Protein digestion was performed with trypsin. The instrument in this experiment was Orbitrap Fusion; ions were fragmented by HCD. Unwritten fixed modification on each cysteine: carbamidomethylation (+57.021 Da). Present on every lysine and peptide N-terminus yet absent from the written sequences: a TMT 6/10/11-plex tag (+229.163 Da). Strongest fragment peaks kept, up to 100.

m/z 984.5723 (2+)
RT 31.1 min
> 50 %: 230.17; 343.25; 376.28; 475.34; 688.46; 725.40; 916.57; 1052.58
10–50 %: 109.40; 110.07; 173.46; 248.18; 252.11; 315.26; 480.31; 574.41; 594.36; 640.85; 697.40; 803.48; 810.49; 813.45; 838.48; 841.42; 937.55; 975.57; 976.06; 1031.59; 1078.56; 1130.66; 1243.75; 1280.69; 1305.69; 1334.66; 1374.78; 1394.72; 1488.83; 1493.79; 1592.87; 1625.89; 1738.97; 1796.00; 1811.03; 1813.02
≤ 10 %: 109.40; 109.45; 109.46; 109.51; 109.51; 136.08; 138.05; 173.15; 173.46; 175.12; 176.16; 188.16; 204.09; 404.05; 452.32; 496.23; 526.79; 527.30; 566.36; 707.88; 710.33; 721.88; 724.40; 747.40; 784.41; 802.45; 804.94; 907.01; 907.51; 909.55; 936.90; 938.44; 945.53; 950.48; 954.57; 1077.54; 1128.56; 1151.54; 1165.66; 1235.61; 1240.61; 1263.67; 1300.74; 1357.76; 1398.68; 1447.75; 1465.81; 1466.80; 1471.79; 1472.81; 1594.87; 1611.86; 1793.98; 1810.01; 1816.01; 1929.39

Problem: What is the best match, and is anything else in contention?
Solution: LHNMIVDLDNVVK [almost certain]

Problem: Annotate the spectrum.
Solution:
mz,ion
376.28,y(1)
475.34,y(2)
574.41,y(3)
688.46,y(4)
803.48,y(5)
916.57,y(6)
1031.59,y(7)
1130.66,y(8)
1243.75,y(9)
1374.78,y(10)
1488.83,y(11)
1625.89,y(12)
813.45,y(12)²⁺
343.25,b(1)
480.31,b(2)
594.36,b(3)
725.40,b(4)
838.48,b(5)
937.55,b(6)
1052.58,b(7)
526.79,b(7)²⁺
1165.66,b(8)
1280.69,b(9)
640.85,b(9)²⁺
1394.72,b(10)
1493.79,b(11)
747.40,b(11)²⁺
1592.87,b(12)
1357.76,y(10)-NH3
804.94,y(12)-NH3²⁺
1263.67,b(9)-NH3
315.26,a(1)
452.32,a(2)
566.36,a(3)
697.40,a(4)
810.49,a(5)
909.55,a(6)
1465.81,a(11)
975.57,p-H2O²⁺
976.06,p-NH3²⁺
252.11,int. HN
496.23,int. HNMI
110.07,immonium H
230.17,intact tag
527.30,b(7)²⁺ M+1

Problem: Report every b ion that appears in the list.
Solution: b1, b2, b3, b4, b5, b6, b7, b8, b9, b10, b11 and b12.

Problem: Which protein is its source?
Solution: MICOS complex subunit MIC60 (IMMT, Q16891), residues 331 to 343.

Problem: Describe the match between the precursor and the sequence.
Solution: The calculated m/z is 984.5713, so the error is +1.1 ppm.

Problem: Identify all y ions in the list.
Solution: y1, y2, y3, y4, y5, y6, y7, y8, y9, y10, y11 and y12.